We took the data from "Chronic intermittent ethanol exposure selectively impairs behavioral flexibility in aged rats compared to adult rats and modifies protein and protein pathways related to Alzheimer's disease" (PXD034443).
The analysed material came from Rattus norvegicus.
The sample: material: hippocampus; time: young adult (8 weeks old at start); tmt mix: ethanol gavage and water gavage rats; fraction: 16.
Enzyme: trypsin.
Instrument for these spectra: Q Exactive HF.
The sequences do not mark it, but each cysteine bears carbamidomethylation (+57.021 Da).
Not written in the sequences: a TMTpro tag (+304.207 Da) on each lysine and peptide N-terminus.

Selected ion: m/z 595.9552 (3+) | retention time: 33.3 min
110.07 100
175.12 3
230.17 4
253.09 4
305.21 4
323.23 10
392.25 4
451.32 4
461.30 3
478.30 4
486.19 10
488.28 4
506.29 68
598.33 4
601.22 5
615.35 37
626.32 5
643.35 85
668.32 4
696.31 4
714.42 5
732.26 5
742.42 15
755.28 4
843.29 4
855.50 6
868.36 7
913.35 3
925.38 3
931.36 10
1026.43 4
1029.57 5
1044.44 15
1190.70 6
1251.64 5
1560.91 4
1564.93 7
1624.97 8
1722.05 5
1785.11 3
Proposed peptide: SNHVLAQMDHGDGT
Confidence: 0.99
Error: +0.1 ppm
Bond coverage: 8 of 13
Precursor neutral mass: 1784.844 Da
Assignments: 110.07 (Imm-H); 253.09 (int(DH)); 305.21 (cleaved tag); 392.25 (b1); 478.30 (a2); 486.19 (y5); 488.28 (b2-18); 506.29 (b2); 601.22 (y6); 615.35 (a3); 626.32 (b3-17); 643.35 (b3); 714.42 (a4); 732.26 (y7); 742.42 (b4); 843.29 (y8-17); 855.50 (b5); 913.35 (y9-18); 931.36 (y9); 1026.43 (y10-18); 1044.44 (y10)